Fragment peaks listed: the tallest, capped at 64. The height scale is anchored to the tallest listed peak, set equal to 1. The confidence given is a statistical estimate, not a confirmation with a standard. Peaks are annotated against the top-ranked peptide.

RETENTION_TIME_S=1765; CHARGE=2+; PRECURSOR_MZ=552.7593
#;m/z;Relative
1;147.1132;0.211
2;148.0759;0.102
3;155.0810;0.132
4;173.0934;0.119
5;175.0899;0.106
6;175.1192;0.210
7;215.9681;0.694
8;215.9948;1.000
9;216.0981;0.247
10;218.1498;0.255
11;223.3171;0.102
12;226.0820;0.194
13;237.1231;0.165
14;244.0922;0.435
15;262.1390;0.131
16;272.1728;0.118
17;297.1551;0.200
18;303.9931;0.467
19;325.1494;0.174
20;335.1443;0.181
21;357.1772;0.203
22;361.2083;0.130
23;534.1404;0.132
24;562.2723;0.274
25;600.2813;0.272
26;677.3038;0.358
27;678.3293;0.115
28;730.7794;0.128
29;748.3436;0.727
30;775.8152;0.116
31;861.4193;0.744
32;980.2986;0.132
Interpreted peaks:
  175.1192 y1 +R
  562.2723 y4 +MQQ
  677.3038 y5 +D
  748.3436 y6 +A
  861.4193 y7 +L
  244.0922 b2 +NE
  357.1772 b3 +L
  226.0820 b2-18
  216.0981 a2
Hits:
  NELADMQQR [99%]
Matched intensity: 40%; Cleavages seen: 5 of 8; From protein: Synaptosomal-associated protein 25-A (snap25a, Q5TZ66); Stretches of unproven order: N1-E2, M6-Q8

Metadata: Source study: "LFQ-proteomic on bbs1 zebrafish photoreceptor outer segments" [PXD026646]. The sample comes from Danio rerio. Experimental condition: material: photoreceptor outer segments (retina); genotype: bbs1 knockout; time: adult, 5 months; extract: sucrose gradient enriched outer segments. Digested with trypsin. Note that the data were acquired on Q Exactive HF with HCD fragmentation.